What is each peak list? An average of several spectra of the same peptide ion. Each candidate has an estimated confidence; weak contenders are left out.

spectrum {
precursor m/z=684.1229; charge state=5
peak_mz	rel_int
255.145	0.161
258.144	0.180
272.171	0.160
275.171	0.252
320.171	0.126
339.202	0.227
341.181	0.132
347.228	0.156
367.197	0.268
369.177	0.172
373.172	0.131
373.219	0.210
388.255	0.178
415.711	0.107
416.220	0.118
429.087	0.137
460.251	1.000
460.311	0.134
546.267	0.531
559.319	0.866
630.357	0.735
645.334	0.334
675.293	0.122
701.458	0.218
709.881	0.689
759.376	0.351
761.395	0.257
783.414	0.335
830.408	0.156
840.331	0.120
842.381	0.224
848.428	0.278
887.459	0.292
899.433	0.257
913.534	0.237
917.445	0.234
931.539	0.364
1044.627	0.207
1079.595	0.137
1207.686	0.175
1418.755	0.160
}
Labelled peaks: 272.171 is y2 +PR; 373.219 is y3 +T; 460.251 is y4 +S; 559.319 is y5 +V; 630.357 is y6 +A; 761.395 is y7 +M; 848.428 is y8 +S; 320.171 is b2 +RY; 546.267 is b4 +PE; 645.334 is b5 +V; 759.376 is b6 +N; 830.408 is b7 +A; 415.711 is b7^2; 917.445 is b8 +S; 255.145 is y2-NH3; 899.433 is b8-H2O; 258.144 is internal AVS; 373.172 is internal SIDG
Interpretation: RYPEVNASIDGDDVVYHNYFDVSMAVSTPR - 90%
Modifications: none
Molecular formula: C150H222N40O50S
Share of listed intensity explained: 55%
Protein: Dihydrolipoyllysine-residue succinyltransferase component of 2-oxoglutarate dehydrogenase complex (sucB, P0AFG6)
Location: 248-277
Organism: Escherichia coli

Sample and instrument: This sample is of Escherichia coli origin. Fragmentation mode: HCD.